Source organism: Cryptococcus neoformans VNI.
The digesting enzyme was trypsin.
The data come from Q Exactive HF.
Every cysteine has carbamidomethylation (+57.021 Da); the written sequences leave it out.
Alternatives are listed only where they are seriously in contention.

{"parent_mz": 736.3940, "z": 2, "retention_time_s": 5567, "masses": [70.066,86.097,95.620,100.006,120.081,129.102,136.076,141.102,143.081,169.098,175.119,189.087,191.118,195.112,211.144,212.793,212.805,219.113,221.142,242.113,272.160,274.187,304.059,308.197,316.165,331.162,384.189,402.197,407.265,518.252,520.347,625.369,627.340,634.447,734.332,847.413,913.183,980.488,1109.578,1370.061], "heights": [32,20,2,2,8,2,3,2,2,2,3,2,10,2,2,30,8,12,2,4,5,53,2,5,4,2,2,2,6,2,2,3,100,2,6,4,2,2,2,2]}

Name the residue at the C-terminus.
R, arginine.

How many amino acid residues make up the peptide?
The peptide has 13 residues.

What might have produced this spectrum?
FAPPLVISEEDVR - firm

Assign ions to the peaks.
[(70.066, "imm(P)"), (86.097, "imm(L/I)"), (120.081, "imm(F)"), (141.102, "internal AP-28"), (169.098, "internal AP"), (175.119, "y1"), (191.118, "a2"), (195.112, "internal PP"), (211.144, "internal PL"), (219.113, "b2"), (274.187, "y2"), (308.197, "internal PPL"), (316.165, "b3"), (407.265, "internal PPLV"), (518.252, "y4"), (520.347, "internal PPLVI"), (625.369, "b6"), (627.340, "y11^2"), (734.332, "y6"), (847.413, "y7")]